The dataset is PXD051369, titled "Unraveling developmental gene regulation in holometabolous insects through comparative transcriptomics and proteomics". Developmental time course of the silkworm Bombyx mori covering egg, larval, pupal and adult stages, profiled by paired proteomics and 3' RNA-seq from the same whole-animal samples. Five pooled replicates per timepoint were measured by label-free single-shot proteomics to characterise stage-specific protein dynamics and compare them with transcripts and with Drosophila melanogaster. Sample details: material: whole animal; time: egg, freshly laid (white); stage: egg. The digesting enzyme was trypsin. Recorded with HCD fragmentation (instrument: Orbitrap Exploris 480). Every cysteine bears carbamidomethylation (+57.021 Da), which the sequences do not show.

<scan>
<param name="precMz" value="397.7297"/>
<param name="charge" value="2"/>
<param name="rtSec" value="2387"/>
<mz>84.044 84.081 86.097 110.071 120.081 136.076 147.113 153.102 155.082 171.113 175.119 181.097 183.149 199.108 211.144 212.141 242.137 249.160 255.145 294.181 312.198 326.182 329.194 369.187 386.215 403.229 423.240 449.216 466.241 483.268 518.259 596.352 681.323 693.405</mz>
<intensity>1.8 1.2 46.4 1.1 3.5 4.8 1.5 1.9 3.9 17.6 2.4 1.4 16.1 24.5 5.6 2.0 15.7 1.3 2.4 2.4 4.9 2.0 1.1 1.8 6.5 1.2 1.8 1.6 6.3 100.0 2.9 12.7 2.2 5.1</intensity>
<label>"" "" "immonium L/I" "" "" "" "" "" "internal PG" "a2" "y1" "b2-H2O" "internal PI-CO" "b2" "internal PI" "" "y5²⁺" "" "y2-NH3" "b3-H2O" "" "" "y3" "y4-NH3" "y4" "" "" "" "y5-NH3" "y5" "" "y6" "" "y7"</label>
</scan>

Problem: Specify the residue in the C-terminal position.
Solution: Arginine, R.

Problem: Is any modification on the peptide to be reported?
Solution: No, there is none to report.

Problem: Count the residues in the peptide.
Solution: 8 residues in total.

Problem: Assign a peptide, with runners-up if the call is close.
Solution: TPIPGGPR, 0.99

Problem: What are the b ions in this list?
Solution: b2.

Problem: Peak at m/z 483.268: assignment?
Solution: The peak at m/z 483.268 comes from y5, that is, the last 5 residues (PGGPR), charge 1+.

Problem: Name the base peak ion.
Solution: The annotation at m/z 483.268 is y5, which stands for the last 5 residues (PGGPR), charge 1+.